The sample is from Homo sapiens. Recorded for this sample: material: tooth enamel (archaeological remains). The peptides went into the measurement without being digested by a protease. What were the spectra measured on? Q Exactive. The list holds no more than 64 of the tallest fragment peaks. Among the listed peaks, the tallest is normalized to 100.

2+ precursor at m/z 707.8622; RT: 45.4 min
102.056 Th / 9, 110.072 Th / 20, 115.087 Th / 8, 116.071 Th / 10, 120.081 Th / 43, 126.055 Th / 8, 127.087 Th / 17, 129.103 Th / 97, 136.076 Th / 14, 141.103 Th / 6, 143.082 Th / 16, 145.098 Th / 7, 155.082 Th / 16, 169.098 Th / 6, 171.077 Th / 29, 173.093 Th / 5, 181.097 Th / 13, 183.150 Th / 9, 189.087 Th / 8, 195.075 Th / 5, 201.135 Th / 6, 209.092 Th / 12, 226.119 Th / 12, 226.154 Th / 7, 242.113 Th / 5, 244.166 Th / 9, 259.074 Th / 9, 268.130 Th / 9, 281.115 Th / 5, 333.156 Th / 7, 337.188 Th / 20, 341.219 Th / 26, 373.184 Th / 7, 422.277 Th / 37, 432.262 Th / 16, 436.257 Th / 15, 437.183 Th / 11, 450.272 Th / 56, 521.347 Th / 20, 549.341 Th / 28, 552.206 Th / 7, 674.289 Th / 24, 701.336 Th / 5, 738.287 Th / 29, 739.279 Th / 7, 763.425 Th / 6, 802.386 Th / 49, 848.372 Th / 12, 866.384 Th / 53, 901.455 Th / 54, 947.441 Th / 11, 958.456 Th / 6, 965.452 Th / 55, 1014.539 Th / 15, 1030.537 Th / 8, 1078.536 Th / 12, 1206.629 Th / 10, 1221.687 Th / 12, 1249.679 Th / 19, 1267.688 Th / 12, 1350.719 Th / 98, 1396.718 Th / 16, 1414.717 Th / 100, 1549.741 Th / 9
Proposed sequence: [Gln->pyro-Glu]-QPKIVKWDRDM[Oxidation] (confidence 99%)
Theoretical neutral mass: 1413.7075 Da
Mass error: +1.7 ppm
Intensity explained: 53%
Cleavages seen: 8 of 10
Neutral mass: 1413.710 Da
Annotation: y1-CH4SO+ 102.056, a2+ 181.097, b2+ 209.092, b3+ 337.188, y3-CH4SO+ 373.184, a4+ 422.277, b7++ 432.262, y3+ 437.183, b4+ 450.272, a5+ 521.347, b5+ 549.341, y4+ 552.206, y5-CH4SO+ 674.289, y5+ 738.287, y6-CH4SO+ 802.386, y6-H2O+ 848.372, y6+ 866.384, y7-CH4SO+ 901.455, y7-H2O+ 947.441, y7+ 965.452, y8-CH4SO+ 1014.539, y8+ 1078.536, y9+ 1206.629, b10+ 1249.679, p+ 1414.717